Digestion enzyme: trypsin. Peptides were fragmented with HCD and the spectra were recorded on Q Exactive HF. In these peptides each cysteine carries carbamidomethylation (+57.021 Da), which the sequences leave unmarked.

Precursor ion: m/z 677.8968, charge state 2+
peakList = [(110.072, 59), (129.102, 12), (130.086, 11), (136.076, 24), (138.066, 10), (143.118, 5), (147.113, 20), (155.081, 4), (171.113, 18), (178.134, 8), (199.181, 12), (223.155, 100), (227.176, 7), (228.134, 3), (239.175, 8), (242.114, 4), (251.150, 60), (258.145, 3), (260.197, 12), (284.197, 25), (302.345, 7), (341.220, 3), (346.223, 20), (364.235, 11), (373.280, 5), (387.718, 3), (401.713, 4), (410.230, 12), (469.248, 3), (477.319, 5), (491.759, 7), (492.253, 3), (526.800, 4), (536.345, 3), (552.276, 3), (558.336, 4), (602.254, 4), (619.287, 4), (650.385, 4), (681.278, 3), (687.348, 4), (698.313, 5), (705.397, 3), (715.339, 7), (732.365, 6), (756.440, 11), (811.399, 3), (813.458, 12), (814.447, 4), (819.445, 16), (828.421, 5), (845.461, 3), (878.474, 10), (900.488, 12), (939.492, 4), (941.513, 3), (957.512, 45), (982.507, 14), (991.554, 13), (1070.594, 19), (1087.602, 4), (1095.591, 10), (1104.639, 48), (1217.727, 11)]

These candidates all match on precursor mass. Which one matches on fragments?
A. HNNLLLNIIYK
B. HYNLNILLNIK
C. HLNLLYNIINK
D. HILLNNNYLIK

D, i.e. HILLNNNYLIK. Looking at matched b and y ions, we get 7 for A, 4 for B, 4 for C and 18 for D.

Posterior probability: 99%
Identified fragments: 110.07 (imm(H)) | 129.10 (y1-18) | 130.09 (y1-17) | 136.08 (imm(Y)) | 147.11 (y1) | 199.18 (int. IL-28) | 223.16 (a2) | 227.18 (int. IL) | 228.13 (int. LN) | 251.15 (b2) | 260.20 (y2) | 341.22 (int. LLN) | 346.22 (b3-18) | 364.24 (b3) | 373.28 (y3) | 401.71 (b7-17(2+)) | 410.23 (b7(2+)) | 477.32 (b4) | 491.76 (b8(2+)) | 536.35 (y4) | 650.39 (y5) | 705.40 (b6) | 819.45 (b7) | 878.47 (y7) | 982.51 (b8) | 991.55 (y8) | 1087.60 (y9-17) | 1095.59 (b9) | 1104.64 (y9) | 1217.73 (y10)